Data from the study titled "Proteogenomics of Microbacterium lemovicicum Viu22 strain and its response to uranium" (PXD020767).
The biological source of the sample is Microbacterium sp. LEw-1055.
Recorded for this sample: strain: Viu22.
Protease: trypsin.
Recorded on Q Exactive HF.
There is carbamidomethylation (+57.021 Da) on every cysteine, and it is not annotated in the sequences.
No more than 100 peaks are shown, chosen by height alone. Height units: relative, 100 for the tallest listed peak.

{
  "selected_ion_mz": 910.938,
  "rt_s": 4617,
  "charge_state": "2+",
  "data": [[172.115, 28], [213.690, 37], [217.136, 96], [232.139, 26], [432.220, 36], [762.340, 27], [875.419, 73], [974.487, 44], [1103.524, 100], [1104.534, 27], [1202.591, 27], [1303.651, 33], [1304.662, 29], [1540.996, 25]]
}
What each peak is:
232.14 y2
432.22 y4
762.34 y7
875.42 y8
974.49 y9
1103.52 y10
1202.59 y11
1303.65 y12
217.14 a2
1104.53 y10 isotope
1304.66 y12 isotope
Likeliest peptide: MLDGTTVEVLNTDAEGR
How sure: 99%
Other candidates: none
PTMs: none | Chemical formula: C74H125N21O30S | Calculated monoisotopic mass: 1819.8622 Da | Share of listed intensity explained: 85% | Cleavages seen: 8 of 16 | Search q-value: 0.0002 | Measured neutral mass: 1819.861 Da | Order not shown by the fragments: M1-T5, N11-D13, A14-E15, G16-R17